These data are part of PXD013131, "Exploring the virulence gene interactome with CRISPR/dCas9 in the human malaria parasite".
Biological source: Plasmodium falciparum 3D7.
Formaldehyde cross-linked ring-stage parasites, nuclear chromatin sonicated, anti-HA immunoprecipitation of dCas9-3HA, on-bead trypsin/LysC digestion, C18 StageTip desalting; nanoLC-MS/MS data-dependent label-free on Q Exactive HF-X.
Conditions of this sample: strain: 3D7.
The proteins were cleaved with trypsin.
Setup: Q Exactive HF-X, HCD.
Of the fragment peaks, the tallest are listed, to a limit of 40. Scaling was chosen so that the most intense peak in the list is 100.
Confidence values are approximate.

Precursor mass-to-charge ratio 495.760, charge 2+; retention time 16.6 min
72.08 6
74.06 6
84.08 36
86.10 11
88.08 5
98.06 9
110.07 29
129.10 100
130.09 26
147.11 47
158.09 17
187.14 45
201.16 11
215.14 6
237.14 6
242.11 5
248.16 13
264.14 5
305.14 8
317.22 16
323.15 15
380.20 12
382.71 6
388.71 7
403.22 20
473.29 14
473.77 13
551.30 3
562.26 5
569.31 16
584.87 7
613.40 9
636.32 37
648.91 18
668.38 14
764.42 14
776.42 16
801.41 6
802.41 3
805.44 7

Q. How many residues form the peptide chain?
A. Number of residues: 9.

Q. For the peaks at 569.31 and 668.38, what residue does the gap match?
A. Here the gap is 99.07, a match for valine (V) with its residue mass of 99.07.

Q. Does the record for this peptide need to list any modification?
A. Nope.

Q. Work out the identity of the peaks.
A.
* 129.10 = y1-H2O
* 147.11 = y1
* 84.08 = imm. K-NH3
* 110.07 = imm. H
* 130.09 = y1-NH3
* 403.22 = y7++
* 158.09 = a2
* 317.22 = y3
* 569.31 = y5
* 323.15 = b3
* 668.38 = y6
* 86.10 = imm. L/I
* 305.14 = b3-H2O
* 805.44 = y7
* 72.08 = imm. V
* 551.30 = y5-H2O

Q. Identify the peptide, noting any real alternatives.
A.
1) NAHVHDGLK | 0.99

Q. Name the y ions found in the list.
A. y1, y3, y5, y6 and y7.

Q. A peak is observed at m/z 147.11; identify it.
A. The peak at m/z 147.11 comes from y1, that is, the last residue (K), charge 1+.